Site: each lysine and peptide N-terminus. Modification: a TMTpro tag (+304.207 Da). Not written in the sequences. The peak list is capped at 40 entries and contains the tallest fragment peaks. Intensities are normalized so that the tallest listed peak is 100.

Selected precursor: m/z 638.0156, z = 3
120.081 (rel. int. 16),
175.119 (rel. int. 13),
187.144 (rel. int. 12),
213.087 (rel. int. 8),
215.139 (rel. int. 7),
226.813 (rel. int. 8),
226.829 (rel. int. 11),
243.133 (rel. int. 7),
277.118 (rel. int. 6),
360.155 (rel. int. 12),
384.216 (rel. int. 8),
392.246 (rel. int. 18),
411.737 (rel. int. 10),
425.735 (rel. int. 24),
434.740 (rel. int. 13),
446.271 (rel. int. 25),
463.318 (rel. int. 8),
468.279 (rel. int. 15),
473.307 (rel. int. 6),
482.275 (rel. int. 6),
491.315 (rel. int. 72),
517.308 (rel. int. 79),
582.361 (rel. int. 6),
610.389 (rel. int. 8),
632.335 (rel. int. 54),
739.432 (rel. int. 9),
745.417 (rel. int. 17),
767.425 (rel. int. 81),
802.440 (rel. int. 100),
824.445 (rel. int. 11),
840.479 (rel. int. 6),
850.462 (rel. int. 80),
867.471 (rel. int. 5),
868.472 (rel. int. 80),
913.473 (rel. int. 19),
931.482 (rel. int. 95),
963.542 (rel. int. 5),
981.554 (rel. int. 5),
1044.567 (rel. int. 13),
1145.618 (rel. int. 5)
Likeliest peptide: SVFETIEGLDAGTLR
Estimated confidence: 99%
Modified residues: only the fixed ones | Monoisotopic mass: 1911.0274 Da | Precursor error: -1.3 ppm | Bond coverage: 11 of 14 | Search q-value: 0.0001 | Protein match: DapD protein (dapD, Q6MM68) | Neutral mass: 1911.025 Da
Fragment ions:
120.081	imm(F)
175.119	y1
187.144	internal TI-28
215.139	internal TI
243.133	internal IE
277.118	internal FE
392.246	b1
446.271	y4
463.318	a2
473.307	b2-18
491.315	b2
517.308	y5
610.389	a3
632.335	y6
739.432	a4
745.417	y7
767.425	b4
802.440	y8
840.479	a5
850.462	b5-18
868.472	b5
913.473	y9-18
931.482	y9
963.542	b6-18
981.554	b6
1044.567	y10
1145.618	y11

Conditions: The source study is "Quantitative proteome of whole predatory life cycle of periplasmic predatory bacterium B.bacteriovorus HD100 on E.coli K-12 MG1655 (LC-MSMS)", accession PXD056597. organism=Bdellovibrio bacteriovorus HD100. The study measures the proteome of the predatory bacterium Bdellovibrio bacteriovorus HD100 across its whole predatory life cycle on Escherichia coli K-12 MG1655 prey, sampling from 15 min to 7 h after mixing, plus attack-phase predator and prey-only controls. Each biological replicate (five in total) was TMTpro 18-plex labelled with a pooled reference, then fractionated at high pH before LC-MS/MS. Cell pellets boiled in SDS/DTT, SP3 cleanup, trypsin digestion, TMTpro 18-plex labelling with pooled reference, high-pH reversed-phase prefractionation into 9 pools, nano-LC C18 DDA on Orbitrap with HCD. Conditions of this sample: strain: HD100 and K-12 MG1655; material: cell pellet; genotype: wild type; medium: Ca/HEPES buffer. enzyme=trypsin. Instrument for these spectra: Orbitrap Fusion Lumos.